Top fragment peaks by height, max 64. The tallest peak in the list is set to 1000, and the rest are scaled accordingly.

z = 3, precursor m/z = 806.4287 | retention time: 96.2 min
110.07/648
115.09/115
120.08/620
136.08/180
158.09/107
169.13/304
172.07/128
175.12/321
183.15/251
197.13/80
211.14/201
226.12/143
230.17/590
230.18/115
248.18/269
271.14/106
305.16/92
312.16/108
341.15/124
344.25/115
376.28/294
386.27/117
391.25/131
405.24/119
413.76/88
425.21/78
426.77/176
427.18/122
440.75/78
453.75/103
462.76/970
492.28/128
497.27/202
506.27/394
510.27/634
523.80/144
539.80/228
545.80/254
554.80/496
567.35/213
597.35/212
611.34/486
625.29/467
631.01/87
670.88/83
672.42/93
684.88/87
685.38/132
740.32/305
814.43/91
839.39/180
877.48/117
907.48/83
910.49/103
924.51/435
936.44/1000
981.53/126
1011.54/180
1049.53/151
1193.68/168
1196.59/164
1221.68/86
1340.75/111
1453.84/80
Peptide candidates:
1. (+229.16)-RPTPQDSPIFLPVDDTSFR [secure, 99%]
Modifications: a TMT 6/10/11-plex tag on the N-terminus; Share of listed intensity explained: 72%; Bond coverage: 13 of 18; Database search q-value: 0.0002; Protein match: Fatty acid synthase (FASN, P49327); Residues: 1405-1423; Species: Homo sapiens
Annotation: y8 936.44, b6 2+ 462.76, y4 510.27, imm F 120.08, whole tag 230.17, b8 2+ 554.80, b9 2+ 611.34, y5 625.29, b6 924.51, b7 2+ 506.27, y1 175.12, y6 740.32, internal PV-CO 169.13, b8-H2O 2+ 545.80, internal PI-CO 183.15, b3-NH3 567.35, b7-H2O 2+ 497.27, internal PI 211.14, y7 839.39, b7 1011.54, a9 1193.68, y10 1196.59, y9 1049.53, internal PQ 226.12, b10 2+ isotope 685.38, internal PQD 341.15, internal PVDD 427.18, b5 2+ 405.24, b1 386.27, internal PVD 312.16, y1-NH3 158.09, b6-H2O 2+ 453.75, y2-NH3 305.16, b10 2+ 684.88, b9 1221.68, b6-NH3 907.48, internal PV 197.13

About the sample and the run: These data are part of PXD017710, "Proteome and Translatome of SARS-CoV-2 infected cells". The sample was taken from Homo sapiens. The sample: run type: fraction series; material: cells; fraction: 5. The proteins were cleaved with trypsin. The measurements used Q Exactive HF as the mass spectrometer and HCD for fragmentation.